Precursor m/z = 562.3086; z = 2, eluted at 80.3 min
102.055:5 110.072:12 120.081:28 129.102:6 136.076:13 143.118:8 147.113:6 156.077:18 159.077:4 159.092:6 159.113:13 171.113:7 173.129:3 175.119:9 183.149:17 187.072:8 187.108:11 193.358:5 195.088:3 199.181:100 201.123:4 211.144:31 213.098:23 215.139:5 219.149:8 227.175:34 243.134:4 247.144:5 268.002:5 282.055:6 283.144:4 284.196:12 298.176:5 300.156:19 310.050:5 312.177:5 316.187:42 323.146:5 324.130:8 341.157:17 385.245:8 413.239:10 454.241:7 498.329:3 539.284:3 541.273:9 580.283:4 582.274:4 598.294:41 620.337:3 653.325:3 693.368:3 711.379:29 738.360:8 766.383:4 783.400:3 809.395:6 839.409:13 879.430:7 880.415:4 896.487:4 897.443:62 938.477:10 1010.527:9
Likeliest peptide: LLGELGSLQGH, confident
Modified residues: none
Precursor mass error: -0.6 ppm
Bonds covered: 10 of 10
From protein: Protein mab-21-like 4 (MAB21L4, Q08AI8)
Neutral mass: 1122.603 Da
Interpreted peaks: [(199.181, "a2"), (897.443, "y9"), (598.294, "y6"), (227.175, "b2"), (711.379, "y7"), (213.098, "y2"), (300.156, "LGE internal"), (156.077, "y1"), (341.157, "y3"), (110.072, "H immonium"), (284.196, "b3"), (413.239, "b4"), (1010.527, "y10"), (541.273, "y5"), (385.245, "a4"), (187.072, "GE internal"), (324.130, "y3-NH3"), (143.118, "LG-CO internal"), (454.241, "y4"), (879.430, "y9-H2O"), (171.113, "LG internal"), (215.139, "EL-CO internal"), (323.146, "y3-H2O"), (102.055, "E immonium"), (880.415, "y9-NH3"), (201.123, "SL internal"), (159.077, "GE-CO internal"), (580.283, "y6-H2O"), (243.134, "EL internal"), (693.368, "y7-H2O"), (173.129, "SL-CO internal"), (195.088, "y2-H2O")]

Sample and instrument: Biological source: Homo sapiens. The sample: material: saliva; clinical group: healthy; fraction: 8. Peptide fragmentation: HCD.